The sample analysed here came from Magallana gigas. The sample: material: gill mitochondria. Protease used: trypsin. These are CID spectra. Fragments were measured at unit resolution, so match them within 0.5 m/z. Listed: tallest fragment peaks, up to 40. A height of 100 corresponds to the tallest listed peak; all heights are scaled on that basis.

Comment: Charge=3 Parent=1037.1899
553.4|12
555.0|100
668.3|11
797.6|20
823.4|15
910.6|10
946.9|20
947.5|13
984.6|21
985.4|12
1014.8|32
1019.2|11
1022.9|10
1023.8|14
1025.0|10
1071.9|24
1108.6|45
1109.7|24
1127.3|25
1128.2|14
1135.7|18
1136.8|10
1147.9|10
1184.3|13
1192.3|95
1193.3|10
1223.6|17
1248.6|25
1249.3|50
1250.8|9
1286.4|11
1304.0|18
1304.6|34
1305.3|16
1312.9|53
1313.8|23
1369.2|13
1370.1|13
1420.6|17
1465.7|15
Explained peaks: 553.4 is y4, 555.0 is y9 2+, 668.3 is y5, 797.6 is y6, 823.4 is y13 2+ or b8-NH3, 910.6 is y7, 984.6 is y24 3+, 1014.8 is y16 2+, 1071.9 is y17 2+, 1108.6 is y9, 1109.7 is y9 isotope, 1135.7 is y18 2+, 1192.3 is y19 2+, 1223.6 is y10, 1248.6 is y20 2+, 1312.9 is y21 2+, 1369.2 is y22 2+, 1465.7 is b13
Candidate: SALTIQLIQNHFVEEYDPTIEDSYRK (near certain)
Chemical formula: C139H213N35O46
Precursor error: +2.4 ppm
Matched intensity: 60%
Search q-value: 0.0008
Order not shown by the fragments: S1-A2, L3-T4, H11-V13, E14-Y16, P18-T19, S23-K26